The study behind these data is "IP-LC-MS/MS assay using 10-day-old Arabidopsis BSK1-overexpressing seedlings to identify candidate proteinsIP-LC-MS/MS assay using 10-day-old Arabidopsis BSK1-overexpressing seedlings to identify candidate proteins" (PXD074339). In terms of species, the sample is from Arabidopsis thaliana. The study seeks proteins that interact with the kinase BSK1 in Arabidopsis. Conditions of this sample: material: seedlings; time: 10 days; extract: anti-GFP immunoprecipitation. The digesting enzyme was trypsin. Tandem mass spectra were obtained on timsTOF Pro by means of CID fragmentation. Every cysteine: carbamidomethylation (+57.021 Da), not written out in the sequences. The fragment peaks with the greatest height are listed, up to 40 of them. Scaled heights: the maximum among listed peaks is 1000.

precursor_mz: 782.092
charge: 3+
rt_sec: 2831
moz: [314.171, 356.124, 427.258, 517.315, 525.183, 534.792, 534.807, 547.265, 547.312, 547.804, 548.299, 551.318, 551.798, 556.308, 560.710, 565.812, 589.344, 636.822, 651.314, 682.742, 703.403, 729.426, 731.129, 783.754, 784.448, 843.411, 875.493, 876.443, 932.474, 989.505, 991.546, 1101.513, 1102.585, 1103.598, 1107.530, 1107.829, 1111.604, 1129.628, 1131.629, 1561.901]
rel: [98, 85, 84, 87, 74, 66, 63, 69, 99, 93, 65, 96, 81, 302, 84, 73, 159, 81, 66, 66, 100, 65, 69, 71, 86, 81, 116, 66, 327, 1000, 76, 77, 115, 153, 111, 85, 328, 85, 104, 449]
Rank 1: LAELSEKGVTTIIGGGDSVAAVEK - probable, 90%
Theoretical neutral mass: 2343.2533 Da
Intensity explained: 49%
Bonds covered: 7 of 23
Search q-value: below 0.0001
Taxon: Arabidopsis thaliana
Order not fixed by the main ion series: L1-E3, S5-T11, G15-D17, S18-K24
Fragment annotation:
mz,ion
703.403,y7
932.474,y10
989.505,y11
1102.585,y12
551.798,y12++
314.171,b3
427.258,b4
1129.628,b11
1111.604,b11-H2O
556.308,b11-H2O++
1103.598,y12 13C